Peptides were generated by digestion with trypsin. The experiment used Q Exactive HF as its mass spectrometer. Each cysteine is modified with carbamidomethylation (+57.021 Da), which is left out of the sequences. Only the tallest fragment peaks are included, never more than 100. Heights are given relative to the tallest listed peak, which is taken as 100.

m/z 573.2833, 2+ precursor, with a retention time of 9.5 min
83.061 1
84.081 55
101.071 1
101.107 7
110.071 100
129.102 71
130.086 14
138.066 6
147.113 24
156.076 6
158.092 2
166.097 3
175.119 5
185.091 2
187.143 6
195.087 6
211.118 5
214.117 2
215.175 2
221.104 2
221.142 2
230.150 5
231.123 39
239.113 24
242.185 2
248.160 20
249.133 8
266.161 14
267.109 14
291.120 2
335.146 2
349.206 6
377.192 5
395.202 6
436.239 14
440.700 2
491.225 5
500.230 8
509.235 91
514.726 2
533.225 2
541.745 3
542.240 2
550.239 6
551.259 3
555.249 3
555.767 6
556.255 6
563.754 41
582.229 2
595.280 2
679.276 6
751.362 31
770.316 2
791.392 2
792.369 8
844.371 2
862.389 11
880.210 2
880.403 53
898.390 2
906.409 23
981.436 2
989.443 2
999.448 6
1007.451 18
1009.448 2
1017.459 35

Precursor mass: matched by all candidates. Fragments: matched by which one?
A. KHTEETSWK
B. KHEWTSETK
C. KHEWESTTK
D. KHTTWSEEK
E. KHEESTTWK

C
Looking at matched b and y ions, we get 8 for A, 12 for B, 14 for C, 8 for D and 10 for E.

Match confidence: 99%
Peak assignments:
110.071: imm(H)
509.235: y_8²⁺
129.102: y_1-H2O
84.081: imm(K-NH3)
880.403: y_7
1017.459: y_8
751.362: y_6
147.113: y_1
248.160: y_2
266.161: b_2
436.239: y_4
267.109: internal HE
130.086: y_1-NH3
862.389: y_7-H2O
249.133: b_2-NH3
500.230: b_8²⁺
101.107: a_1
999.448: b_8
349.206: y_3
395.202: b_3
377.192: b_3-H2O
491.225: b_8-H2O²⁺
230.150: y_2-H2O
582.229: internal HEWE
440.700: y_7²⁺
981.436: b_8-H2O
898.390: b_7
Apparently also in the isolation window: HTNLEQCSR (2+, m/z 572.76): y_1 175.119, b_2 239.113, y_4 550.239, b_5 595.280, y_6 792.369, y_7 906.409, y_8 1007.451